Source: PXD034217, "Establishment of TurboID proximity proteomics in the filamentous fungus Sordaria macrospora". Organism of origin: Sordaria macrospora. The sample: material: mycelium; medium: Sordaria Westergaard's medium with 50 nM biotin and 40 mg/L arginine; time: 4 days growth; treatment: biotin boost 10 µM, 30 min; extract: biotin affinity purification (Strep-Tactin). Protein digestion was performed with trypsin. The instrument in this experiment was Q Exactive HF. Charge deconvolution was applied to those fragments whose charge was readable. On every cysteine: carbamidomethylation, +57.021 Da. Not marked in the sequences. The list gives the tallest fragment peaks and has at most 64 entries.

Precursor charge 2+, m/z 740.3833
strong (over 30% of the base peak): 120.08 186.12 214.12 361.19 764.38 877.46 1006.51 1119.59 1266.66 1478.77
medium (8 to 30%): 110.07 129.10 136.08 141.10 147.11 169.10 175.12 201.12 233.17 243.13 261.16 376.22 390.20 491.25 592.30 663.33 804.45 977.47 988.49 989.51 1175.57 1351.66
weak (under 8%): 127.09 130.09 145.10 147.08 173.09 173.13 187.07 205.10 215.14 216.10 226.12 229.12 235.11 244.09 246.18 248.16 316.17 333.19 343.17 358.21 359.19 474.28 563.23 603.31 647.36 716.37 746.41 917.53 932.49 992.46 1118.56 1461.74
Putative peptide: NVFIEITATDQTK (very high, 99%)
PTMs: none
Formula: C65H106N16O23
Calculated mass: 1478.7617 Da
Matched intensity: 71%
Precursor neutral mass: 1478.752 Da
Annotated peaks: a2 = 186.12 | b2 = 214.12 | b3 = 361.19 | immonium F = 120.08 | y9 = 1006.51 | y7 = 764.38 | y11 = 1266.66 | y10 = 1119.59 | y8 = 877.46 | y6 = 663.33 | internal FI-28 = 233.17 | y5 = 592.30 | y4 = 491.25 | internal FI = 261.16 | y1-18 = 129.10 | internal FIE = 390.20 | y1 = 147.11 | y3 = 376.22 | y9-18 = 988.49 | internal IE = 243.13 | y3-17 = 359.19 | y3-18 = 358.21 | internal DQ-28 = 216.10 | y1-17 = 130.09 | y2 = 248.16 | internal TA = 173.09 | internal DQ = 244.09 | b5 = 603.31 | internal IT = 215.14 | a3 = 333.19 | b3-18 = 343.17 | internal TA-28 = 145.10